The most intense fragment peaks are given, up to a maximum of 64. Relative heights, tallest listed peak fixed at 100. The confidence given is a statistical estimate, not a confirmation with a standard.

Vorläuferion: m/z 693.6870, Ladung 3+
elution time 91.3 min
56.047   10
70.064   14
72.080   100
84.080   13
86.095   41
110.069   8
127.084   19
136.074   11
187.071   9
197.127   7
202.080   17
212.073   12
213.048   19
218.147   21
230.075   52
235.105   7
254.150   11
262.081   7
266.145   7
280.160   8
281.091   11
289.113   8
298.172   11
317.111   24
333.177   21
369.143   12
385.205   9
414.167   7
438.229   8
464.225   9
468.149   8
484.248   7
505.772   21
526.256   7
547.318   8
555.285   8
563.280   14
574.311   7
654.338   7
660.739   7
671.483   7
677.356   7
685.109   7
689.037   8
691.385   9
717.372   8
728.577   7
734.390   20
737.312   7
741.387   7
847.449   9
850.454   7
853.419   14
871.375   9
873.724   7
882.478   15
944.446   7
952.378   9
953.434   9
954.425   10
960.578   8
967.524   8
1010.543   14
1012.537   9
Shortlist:
  DNSPVTADAVVYIK[+43.0058]VMDAK [90%]
Formula: C90H147N23O31S; Precursor mass error: +1.8 ppm; Share of listed intensity explained: 56%; Backbone bonds with an ion: 10 of 18; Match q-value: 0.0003; Protein match: Phosphoesterase (hflC, I3R2N0); Residues: 89-107; Precursor neutral mass: 2078.039 Da
Peaks accounted for:
56.047   10 unknown
70.064   14 imm(P)
72.080   100 imm(V)
84.080   13 imm(K-NH3)
86.095   41 imm(L/I)
110.069   8 unknown
127.084   19 unknown
136.074   11 imm(Y)
187.071   9 internal AD
197.127   7 unknown
202.080   17 a2
212.073   12 unknown
213.048   19 b2-NH3
218.147   21 y2
230.075   52 b2
235.105   7 unknown
254.150   11 unknown
262.081   7 unknown
266.145   7 unknown
280.160   8 unknown
281.091   11 unknown
289.113   8 a3
298.172   11 unknown
317.111   24 b3
333.177   21 y3
369.143   12 unknown
385.205   9 unknown
414.167   7 b4
438.229   8 unknown
464.225   9 y4
468.149   8 unknown
484.248   7 unknown
505.772   21 y8++
526.256   7 unknown
547.318   8 unknown
555.285   8 unknown
563.280   14 y5
574.311   7 unknown
654.338   7 unknown
660.739   7 unknown
671.483   7 unknown
677.356   7 unknown
685.109   7 unknown
689.037   8 unknown
691.385   9 unknown
717.372   8 y6-NH3
728.577   7 unknown
734.390   20 y6
737.312   7 unknown
741.387   7 unknown
847.449   9 unknown
850.454   7 unknown
853.419   14 unknown
871.375   9 b9
873.724   7 unknown
882.478   15 unknown
944.446   7 unknown
952.378   9 unknown
953.434   9 b10-NH3
954.425   10 unknown
960.578   8 unknown
967.524   8 unknown
1010.543   14 y8
1012.537   9 unknown

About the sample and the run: This sample is of Haloferax mediterranei ATCC 33500 origin. Experimental condition: strain: R-4 (ATCC 33500); material: membrane fraction (detergent micelles); genotype: wild type; treatment: anaerobic with 50 mM nitrate (denitrifying); time: 6 days anaerobic incubation; medium: 20% salt water with 0.5% yeast extract; extract: Triton X-100 solubilised membrane proteins; method: reversed-phase peptide LC, positive ESI QTOF, Auto MS/MS. The digestion used trypsin. Fragmentation | CID.